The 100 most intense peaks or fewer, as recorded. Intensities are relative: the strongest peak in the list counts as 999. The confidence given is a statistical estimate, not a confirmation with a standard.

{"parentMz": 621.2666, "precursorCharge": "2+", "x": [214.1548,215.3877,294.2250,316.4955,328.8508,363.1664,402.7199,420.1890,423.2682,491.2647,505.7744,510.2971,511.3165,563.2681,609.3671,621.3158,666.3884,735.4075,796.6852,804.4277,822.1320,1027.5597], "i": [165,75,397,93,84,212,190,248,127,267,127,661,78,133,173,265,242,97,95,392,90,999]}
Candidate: QLS[+79.9663]S[+79.9663]GVSEIR[+6.0201] (99%)
Modifications: phosphorylation on S3, phosphorylation on S4 and a heavy SILAC label on R10
Precursor error: -0.9 ppm
Intensity explained: 36%
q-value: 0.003
Protein: Heat shock protein beta-1 (HSPB1, P04792)
Organism: Homo sapiens
Neutral mass: 1240.519 Da
Order not shown by the fragments: Q1-S4, I9-R10
Marked peaks: 294.2250 (y2), 423.2682 (y3), 510.2971 (y4), 609.3671 (y5), 666.3884 (y6), 735.4075 (y7-H3PO4), 214.1548 (a2)

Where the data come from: The origin of the sample is Homo sapiens. For digestion, trypsin was used. Instrument = Q Exactive HF-X. Note that fragments of known charge are reported as if singly charged.